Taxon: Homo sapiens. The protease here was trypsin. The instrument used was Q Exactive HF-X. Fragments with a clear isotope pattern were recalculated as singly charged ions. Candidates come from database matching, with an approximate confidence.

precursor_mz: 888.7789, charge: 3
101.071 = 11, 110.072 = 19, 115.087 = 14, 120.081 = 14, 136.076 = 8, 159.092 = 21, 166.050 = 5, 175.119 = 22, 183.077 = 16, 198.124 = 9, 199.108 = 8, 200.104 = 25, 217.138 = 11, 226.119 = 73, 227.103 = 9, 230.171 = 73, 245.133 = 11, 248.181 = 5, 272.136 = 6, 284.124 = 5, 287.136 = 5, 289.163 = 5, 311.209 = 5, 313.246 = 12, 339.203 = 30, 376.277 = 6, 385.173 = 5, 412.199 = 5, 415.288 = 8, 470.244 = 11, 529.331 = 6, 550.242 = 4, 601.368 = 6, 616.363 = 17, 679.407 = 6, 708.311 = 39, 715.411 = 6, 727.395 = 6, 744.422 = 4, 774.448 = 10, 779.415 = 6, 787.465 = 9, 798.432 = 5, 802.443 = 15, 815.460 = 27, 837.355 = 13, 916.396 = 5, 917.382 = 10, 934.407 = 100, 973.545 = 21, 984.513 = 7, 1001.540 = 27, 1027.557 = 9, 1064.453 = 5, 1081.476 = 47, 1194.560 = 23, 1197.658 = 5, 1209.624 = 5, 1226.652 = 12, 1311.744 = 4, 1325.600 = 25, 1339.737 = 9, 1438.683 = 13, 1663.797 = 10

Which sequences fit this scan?
AQSNGK(+229.16)WPQIMIFPEGTC(+57.02)TNR, high

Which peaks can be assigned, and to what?
934.41 -> y8, 230.17 -> tag ion, 226.12 -> PQ internal, 1081.48 -> y9, 708.31 -> y6, 339.20 -> PQI internal, 1001.54 -> b7, 815.46 -> b6, 1325.60 -> y11, 200.10 -> b2, 1194.56 -> y10, 175.12 -> y1, 973.55 -> a7, 159.09 -> W immonium, 616.36 -> SNGK(+229.16) internal, 183.08 -> b2-NH3, 120.08 -> F immonium, 1438.68 -> y12, 837.36 -> y7, 1226.65 -> b9, 217.14 -> IM-CO internal, 470.24 -> PQIM internal, 245.13 -> IM internal, 101.07 -> Q immonium, 917.38 -> y8-NH3, 1663.80 -> y14, 227.10 -> PE internal, 1339.74 -> b10, 787.47 -> a6, 198.12 -> PQ-CO internal, 199.11 -> PE-CO internal, 415.29 -> GK(+229.16) internal, 984.51 -> b7-NH3, 529.33 -> NGK(+229.16) internal, 272.14 -> y2-NH3, 715.41 -> NGK(+229.16)W internal, 601.37 -> GK(+229.16)W internal, 1209.62 -> b9-NH3, 284.12 -> PEG internal, 1064.45 -> y9-NH3, 289.16 -> y2, 287.14 -> b3, 916.40 -> y8-H2O, 412.20 -> WPQ internal, 798.43 -> b6-NH3, 385.17 -> PEGT internal, 1311.74 -> a10, 550.24 -> y4

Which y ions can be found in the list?
y1, y2, y4, y6, y7, y8, y9, y10, y11, y12 and y14.

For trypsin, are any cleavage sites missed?
missed=1; after K6.